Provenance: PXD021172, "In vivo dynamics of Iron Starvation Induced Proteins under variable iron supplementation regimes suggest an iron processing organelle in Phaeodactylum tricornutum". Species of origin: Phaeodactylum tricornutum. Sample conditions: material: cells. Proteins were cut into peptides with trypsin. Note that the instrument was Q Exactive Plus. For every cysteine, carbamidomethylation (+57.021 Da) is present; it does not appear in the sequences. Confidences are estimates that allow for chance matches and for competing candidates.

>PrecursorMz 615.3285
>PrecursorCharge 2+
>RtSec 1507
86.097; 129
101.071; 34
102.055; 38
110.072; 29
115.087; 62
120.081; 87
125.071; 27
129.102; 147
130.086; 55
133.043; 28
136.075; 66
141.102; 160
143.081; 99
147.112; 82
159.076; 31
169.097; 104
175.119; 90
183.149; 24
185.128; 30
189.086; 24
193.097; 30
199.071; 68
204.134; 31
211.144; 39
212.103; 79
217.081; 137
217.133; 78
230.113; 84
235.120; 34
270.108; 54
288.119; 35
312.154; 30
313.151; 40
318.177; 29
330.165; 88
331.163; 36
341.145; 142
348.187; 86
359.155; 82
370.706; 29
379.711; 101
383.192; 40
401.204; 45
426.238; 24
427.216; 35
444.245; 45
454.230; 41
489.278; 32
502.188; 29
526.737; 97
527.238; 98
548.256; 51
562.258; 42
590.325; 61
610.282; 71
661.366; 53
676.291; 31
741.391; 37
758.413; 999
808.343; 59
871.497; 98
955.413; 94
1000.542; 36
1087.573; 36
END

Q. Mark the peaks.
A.
86.097  imm. L/I
102.055  imm. E
115.087  a2+
125.071  b2-H2O+
141.102  int PA-CO
143.081  b2+
159.076  int AS
169.097  int PA
175.119  y1+
183.149  int LP-CO
189.086  int SE-CO
199.071  int SE-H2O
211.144  int LP
212.103  b3-H2O+
217.081  int SE
230.113  b3+
270.108  int ASE-H2O
288.119  int ASE
312.154  int SEL-H2O
330.165  int SEL
331.163  a4+
341.145  b4-H2O+
359.155  b4+
370.706  y8-H2O++
379.711  y8++
401.204  int ASEL
427.216  int SELP
454.230  b5-H2O+
489.278  y5+
590.325  y6+
661.366  y7+
758.413  y8+
871.497  y9+
1000.542  y10+
1087.573  y11+

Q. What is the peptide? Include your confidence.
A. {"AASELPATASGVR": "confident"}

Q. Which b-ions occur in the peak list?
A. b2, b3 and b4.

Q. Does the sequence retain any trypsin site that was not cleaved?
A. The peptide contains none.